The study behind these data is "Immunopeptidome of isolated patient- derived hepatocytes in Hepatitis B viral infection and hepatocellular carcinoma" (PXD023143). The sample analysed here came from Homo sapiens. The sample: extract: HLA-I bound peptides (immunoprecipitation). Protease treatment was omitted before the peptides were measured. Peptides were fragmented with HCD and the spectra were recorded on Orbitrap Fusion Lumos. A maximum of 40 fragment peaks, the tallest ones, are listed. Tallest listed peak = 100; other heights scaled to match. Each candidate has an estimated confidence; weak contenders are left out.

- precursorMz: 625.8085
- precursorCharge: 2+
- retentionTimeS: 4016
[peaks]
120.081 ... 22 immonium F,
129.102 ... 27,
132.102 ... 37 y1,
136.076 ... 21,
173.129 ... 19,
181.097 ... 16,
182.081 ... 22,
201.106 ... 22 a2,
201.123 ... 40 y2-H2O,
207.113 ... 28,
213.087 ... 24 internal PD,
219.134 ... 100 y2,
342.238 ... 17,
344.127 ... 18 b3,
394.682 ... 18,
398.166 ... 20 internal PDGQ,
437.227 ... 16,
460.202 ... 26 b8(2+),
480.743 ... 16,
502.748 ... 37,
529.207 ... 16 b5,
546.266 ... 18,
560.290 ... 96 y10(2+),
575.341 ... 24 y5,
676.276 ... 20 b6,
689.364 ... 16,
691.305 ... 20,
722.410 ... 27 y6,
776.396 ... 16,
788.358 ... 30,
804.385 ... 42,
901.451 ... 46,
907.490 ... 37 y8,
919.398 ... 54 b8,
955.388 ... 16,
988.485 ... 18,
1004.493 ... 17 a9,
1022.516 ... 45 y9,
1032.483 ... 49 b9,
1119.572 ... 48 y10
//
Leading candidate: MPDGQFKDISL
Conf.: 99%
Could also be: -
Mods: none
Elemental formula: C55H87N13O18S
Theoretical neutral mass: 1249.6013 Da
Precursor error: +0.9 ppm
Bond coverage: 8 of 10
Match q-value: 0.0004
Order taken from the database: G4-Q5, K7-D8